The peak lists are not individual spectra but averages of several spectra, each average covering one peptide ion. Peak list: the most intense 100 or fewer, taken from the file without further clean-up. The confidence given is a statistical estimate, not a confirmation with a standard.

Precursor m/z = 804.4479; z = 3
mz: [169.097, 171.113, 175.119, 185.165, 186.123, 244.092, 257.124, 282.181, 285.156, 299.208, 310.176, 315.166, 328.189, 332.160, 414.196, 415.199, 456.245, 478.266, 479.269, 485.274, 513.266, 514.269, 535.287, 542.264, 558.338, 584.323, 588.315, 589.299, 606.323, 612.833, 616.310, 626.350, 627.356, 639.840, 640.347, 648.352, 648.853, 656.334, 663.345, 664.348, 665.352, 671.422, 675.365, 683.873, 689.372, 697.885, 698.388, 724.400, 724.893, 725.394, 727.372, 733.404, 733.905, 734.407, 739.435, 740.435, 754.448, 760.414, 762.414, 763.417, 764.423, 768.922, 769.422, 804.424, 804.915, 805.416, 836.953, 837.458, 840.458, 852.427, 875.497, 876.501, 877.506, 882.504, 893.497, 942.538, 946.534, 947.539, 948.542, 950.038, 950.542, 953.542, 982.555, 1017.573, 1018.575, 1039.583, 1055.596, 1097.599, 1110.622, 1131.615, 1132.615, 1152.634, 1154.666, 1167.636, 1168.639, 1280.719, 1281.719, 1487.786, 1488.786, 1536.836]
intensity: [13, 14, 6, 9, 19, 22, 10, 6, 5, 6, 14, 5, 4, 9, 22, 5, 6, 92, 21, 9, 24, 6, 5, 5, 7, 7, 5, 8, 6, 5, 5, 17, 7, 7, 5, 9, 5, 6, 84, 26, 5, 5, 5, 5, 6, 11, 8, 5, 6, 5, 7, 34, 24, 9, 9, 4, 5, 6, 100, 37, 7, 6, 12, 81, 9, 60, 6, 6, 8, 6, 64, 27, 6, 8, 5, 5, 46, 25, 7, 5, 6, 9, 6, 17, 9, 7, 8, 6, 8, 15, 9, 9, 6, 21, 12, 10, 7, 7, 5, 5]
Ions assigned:
- y2 +YK, 310.176
- y4 +PA, 478.266
- y5 +Q, 606.323
- y6 +G, 663.345
- y7 +V, 762.414
- y8 +I, 875.497
- y9 +A, 946.534
- y10 +A, 1017.573
- y11 +N, 1131.615
- y16(2+), 836.953
- y17(2+) +L, 893.497
- y18(2+) +I, 950.038
- b2 +AV, 171.113
- b4 +QD, 414.196
- b5 +V, 513.266
- b6 +I, 626.350
- b7 +L, 739.435
- b9 +K[Carboxymethyl]N, 1039.583
- b11 +GA, 1167.636
- b11(2+), 584.323
- b12 +L, 1280.719
- b13(2+) +N, 697.885
- b14(2+) +A, 733.404
- b15 +A, 1536.836
- b15(2+), 768.922
- y5-17, 589.299
- b13-17(2+), 689.372
- b14-18(2+), 724.400
- b14-17(2+), 724.893
- b15-17(2+), 760.414
- a5, 485.274
- int PA, 169.097
- int QD, 244.092
- int NAA, 257.124
- int VGQ, 285.156
- int DVI, 328.189
- int PAY, 332.160
- int QDVI, 456.245
- b4 iso1, 415.199
- y4 iso1, 479.269
- b5 iso1, 514.269
- b6 iso1, 627.356
- y6 iso1, 664.348
- y6 iso2, 665.352
- b13(2+) iso1, 698.388
- b14-17(2+) iso1, 725.394
- b14(2+) iso1, 733.905
- b14(2+) iso2, 734.407
- b7 iso1, 740.435
- y7 iso1, 763.417
- y7 iso2, 764.423
- y16(2+) iso1, 837.458
- y8 iso1, 876.501
- y8 iso2, 877.506
- y9 iso1, 947.539
- y9 iso2, 948.542
- y18(2+) iso1, 950.542
- y10 iso1, 1018.575
- y11 iso1, 1132.615
- b11 iso1, 1168.639
- b12 iso1, 1281.719
Proposed sequence: AVQDVILK[Carboxymethyl]NGALNAAIVGQPAYK
Posterior probability: 98%
Modifications: carboxymethylation on K8
Elemental formula: C108H179N29O33
Source protein: Bifunctional aldehyde-alcohol dehydrogenase AdhE (adhE, P0A9Q7)
Location: 281-303
Organism: Escherichia coli
Order not fixed by the main ion series: A1-V2, Q3-D4, K8-N9, G10-A11, P20-A21, Y22-K23

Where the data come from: The analysed material came from Escherichia coli. Frag. method: HCD.